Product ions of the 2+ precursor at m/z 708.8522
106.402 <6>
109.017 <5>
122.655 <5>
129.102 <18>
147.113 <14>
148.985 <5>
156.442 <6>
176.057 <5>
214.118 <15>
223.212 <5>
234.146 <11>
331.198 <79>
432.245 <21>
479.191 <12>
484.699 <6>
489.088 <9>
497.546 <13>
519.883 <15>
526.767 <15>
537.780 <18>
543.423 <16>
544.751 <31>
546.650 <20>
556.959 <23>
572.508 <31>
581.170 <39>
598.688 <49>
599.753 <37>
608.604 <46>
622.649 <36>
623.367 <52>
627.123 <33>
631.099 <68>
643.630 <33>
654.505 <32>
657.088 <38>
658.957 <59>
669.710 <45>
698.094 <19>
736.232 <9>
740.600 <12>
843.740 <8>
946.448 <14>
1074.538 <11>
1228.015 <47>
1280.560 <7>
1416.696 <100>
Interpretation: VNEKDDNAVTPSK 0.99
Modified residues: none | Molecular formula: C58H97N17O24 | Theoretical neutral mass: 1415.6892 Da | Intensity explained: 25% | Cleavages seen: 7 of 12 | Source protein: Outer membrane lipoprotein-sorting protein (SAMN05444388_106153, A0A1M5Q2X5) | Residues: 119-131 | Observed mass: 1415.690 Da | Stretches of unproven order: V1-N2, D5-V9
Annotated peaks:
m/z 147.113: y(1)
m/z 234.146: y(2)
m/z 331.198: y(3)
m/z 432.245: y(4)
m/z 946.448: y(9)
m/z 1074.538: y(10)
m/z 537.780: y(10)++
m/z 214.118: b(2)
m/z 129.102: y(1)-H2O
m/z 1416.696: precursor

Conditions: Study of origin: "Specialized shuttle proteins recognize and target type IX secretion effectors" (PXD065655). The sample is from Flavobacterium johnsoniae. Digestion enzyme: trypsin. Tandem mass spectra were obtained on Q Exactive Plus. Fragment m/z values are singly charged equivalents where a charge could be assigned, and as recorded otherwise.